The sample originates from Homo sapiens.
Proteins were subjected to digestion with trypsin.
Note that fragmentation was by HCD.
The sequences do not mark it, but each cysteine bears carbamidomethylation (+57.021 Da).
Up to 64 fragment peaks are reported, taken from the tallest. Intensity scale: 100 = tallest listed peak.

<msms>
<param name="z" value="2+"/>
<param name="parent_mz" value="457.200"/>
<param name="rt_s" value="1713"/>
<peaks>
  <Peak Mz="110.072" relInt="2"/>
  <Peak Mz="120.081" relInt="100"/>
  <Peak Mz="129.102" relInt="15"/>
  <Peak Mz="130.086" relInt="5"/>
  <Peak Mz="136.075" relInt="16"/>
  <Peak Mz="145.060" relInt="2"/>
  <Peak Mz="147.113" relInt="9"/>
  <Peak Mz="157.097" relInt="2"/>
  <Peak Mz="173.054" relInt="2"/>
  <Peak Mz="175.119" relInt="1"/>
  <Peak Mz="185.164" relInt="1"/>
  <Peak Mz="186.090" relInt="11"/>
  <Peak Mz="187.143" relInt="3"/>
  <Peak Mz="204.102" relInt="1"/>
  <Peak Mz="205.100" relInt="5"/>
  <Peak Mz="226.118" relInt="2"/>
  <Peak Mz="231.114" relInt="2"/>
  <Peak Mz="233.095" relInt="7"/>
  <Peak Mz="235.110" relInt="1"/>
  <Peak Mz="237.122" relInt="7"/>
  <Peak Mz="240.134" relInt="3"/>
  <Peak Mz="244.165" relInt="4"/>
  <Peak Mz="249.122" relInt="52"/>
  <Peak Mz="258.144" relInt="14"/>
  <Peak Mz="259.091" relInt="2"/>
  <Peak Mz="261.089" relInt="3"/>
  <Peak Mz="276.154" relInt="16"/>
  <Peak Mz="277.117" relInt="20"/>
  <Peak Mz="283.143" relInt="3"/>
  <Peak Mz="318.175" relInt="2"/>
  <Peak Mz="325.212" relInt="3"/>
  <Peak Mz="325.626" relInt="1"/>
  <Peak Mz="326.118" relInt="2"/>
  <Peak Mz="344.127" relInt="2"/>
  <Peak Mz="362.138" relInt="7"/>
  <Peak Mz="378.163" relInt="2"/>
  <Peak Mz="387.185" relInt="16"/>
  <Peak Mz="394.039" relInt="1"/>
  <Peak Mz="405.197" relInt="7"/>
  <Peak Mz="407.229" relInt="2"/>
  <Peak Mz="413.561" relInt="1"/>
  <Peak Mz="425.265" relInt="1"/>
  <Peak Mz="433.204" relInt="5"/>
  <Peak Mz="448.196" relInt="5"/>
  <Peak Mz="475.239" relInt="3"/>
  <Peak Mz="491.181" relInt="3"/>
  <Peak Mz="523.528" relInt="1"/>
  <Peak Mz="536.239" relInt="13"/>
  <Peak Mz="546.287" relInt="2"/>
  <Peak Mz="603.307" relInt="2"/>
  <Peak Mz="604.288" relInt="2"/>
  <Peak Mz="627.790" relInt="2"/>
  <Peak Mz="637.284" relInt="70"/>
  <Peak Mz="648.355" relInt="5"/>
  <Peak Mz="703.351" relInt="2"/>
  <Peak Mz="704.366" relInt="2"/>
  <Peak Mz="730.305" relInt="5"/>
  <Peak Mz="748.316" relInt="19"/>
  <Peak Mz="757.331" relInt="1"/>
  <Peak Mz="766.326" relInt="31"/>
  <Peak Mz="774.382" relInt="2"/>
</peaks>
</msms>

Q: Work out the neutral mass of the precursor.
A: First m/z − 1.00728, then × 2: 912.385 Da.

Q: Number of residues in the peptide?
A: Number of residues: 7.

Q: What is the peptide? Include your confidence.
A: FQ[+0.9840]TMEEK, near certain

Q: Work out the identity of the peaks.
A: y1+ +K at 147.11; y2+ +E at 276.15; y3+ +E at 405.20; y4+ +M at 536.24; y5+ +T at 637.28; y6+ +Q[+0.9840] at 766.33; b2+ +FQ[+0.9840] at 277.12; b3+ +T at 378.16; y1-H2O+ at 129.10; y1-NH3+ at 130.09; y2-H2O+ at 258.14; y3-H2O+ at 387.19; y6-H2O+ at 748.32; a2+ at 249.12; precursor-H2O++ at 448.20; int. TM-CO at 205.10; int. TM at 233.10; int. EE at 259.09; int. ME at 261.09; int. Q[+0.9840]TM-H2O at 344.13; int. Q[+0.9840]TM at 362.14; int. Q[+0.9840]TME at 491.18; F immonium at 120.08

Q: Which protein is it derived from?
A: Large ribosomal subunit protein uL3 (RPL3, P39023), residues 379 to 385.

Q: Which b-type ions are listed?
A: b2 and b3.